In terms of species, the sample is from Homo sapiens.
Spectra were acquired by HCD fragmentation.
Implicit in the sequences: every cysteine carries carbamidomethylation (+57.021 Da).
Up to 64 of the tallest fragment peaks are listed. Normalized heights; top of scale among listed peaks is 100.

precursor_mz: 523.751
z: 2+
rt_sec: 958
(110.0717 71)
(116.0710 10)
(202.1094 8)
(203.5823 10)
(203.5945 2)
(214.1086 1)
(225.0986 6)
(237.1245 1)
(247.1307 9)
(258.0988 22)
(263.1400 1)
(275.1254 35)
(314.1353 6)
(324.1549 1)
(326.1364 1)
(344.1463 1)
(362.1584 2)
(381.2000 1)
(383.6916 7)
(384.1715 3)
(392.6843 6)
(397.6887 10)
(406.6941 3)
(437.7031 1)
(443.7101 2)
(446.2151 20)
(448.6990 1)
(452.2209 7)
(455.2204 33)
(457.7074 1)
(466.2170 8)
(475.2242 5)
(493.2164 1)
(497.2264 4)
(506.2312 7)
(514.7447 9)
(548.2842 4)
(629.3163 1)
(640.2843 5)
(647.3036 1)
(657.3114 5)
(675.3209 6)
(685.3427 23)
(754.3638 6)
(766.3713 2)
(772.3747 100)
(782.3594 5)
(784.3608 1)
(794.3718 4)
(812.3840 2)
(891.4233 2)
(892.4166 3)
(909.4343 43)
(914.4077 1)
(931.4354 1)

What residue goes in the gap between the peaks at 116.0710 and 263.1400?
The step is 147.0690; phenylalanine (F) has residue mass 147.0684 and matches it.

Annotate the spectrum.
772.37 y6
110.07 immonium H
909.43 y7
275.13 b2
455.22 y7 2+
685.34 y5
446.22 y7-H2O 2+
116.07 y1
247.13 a2
514.74 parent-H2O 2+
466.22 b7 2+
392.68 b6 2+
225.10 internal-HS
754.36 y6-H2O
548.28 y4
384.17 b6-NH3 2+
891.42 y7-H2O
362.16 b3
457.71 b7-NH3 2+
263.14 y2
381.20 internal-SHR
784.36 b6
931.44 b7
914.41 b7-NH3
344.15 b3-H2O

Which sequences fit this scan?
HHSHREFP (confident, 99%)

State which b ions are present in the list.
b2, b3, b6 and b7.